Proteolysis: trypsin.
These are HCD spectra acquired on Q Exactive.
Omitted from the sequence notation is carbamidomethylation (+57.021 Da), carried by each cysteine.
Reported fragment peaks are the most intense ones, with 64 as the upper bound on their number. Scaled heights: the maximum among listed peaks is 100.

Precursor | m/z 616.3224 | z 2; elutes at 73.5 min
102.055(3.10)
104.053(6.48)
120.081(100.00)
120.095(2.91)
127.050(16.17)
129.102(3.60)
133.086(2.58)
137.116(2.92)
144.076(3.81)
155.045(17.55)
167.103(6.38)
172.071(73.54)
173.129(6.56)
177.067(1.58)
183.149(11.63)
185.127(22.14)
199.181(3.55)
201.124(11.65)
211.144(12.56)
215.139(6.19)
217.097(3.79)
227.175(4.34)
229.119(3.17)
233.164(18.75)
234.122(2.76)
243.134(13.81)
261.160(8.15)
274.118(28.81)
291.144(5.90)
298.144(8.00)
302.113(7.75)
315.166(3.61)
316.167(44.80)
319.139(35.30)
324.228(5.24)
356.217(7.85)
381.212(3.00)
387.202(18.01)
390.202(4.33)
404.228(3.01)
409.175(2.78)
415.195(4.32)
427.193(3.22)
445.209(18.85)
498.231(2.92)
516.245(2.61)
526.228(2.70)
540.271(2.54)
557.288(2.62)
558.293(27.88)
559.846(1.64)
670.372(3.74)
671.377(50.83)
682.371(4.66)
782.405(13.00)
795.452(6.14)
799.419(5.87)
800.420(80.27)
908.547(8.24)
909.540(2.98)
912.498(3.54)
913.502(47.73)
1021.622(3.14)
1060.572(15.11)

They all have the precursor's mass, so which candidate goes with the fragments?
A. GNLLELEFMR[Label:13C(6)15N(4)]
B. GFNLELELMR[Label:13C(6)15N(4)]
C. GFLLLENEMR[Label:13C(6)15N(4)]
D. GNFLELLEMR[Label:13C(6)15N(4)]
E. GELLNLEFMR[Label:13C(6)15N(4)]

Which one? D, GNFLELLEMR[Label:13C(6)15N(4)].

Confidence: high, 99%
Explained peaks: 185.127 y1+ +R[Label:13C(6)15N(4)] | 316.167 y2+ +M | 445.209 y3+ +E | 558.293 y4+ +L | 671.377 y5+ +L | 800.420 y6+ +E | 913.502 y7+ +L | 1060.572 y8+ +F | 172.071 b2+ +GN | 319.139 b3+ +F | 782.405 y6-H2O+ | 155.045 b2-NH3+ | 302.113 b3-NH3+ | 415.195 b4-NH3+ | 144.076 a2+ | 291.144 a3+ | 199.181 int(LL-CO) | 215.139 int(LE-CO) | 227.175 int(LL) | 233.164 int(FL-CO) | 243.134 int(LE) | 261.160 int(FL) | 356.217 int(LEL) | 390.202 int(FLE) | 102.055 imm(E) | 104.053 imm(M) | 120.081 imm(F)